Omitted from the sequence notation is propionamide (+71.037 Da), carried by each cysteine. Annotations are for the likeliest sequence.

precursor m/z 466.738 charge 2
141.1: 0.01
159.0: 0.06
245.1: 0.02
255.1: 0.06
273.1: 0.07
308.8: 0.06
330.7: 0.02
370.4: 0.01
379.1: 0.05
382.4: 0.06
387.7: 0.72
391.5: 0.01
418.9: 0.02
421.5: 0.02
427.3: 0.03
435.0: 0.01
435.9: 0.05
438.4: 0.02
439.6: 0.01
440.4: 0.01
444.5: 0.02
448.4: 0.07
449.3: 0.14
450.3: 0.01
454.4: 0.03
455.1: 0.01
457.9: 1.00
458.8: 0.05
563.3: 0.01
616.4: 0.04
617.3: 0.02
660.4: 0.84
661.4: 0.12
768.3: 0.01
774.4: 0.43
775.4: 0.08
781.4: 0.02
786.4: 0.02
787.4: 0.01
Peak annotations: 448.4 is y4, 660.4 is y6, 774.4 is y7, 387.7 is y7++, 159.0 is b2, 273.1 is b3, 786.4 is b8, 255.1 is b3-H2O, 457.9 is p-H2O++, 661.4 is y6 13C, 775.4 is y7 13C, 787.4 is b8 13C
First choice: GTNPDSTIK (confidence 0.99)
Molecular formula: C38H65N11O16
Calculated monoisotopic mass: 931.4611 Da
Share of listed intensity explained: 82%
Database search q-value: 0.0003
Protein: UDP-N-acetylmuramoylalanine--D-glutamate ligase (murD, Q182Y7)
Location: 332-340
Neutral mass: 931.461 Da
Stretches of unproven order: G1-T2, P4-D5, S6-I8

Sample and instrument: The sample derives from Clostridioides difficile 630. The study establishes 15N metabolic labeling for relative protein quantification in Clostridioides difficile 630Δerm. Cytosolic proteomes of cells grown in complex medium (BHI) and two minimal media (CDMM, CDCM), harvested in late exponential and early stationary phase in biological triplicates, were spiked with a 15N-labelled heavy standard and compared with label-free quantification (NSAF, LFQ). The sample: strain: 630Δerm; material: cells; extract: cytosolic protein fraction; medium: brain heart infusion (BHI) complex medium; time: late exponential phase; internal standard: 15N-labelled cells grown on 15N-CDCM. Protease used: trypsin. The spectra come from LTQ Orbitrap Velos, and fragmentation was by CID. Fragments were measured at unit resolution, so match them within 0.5 m/z.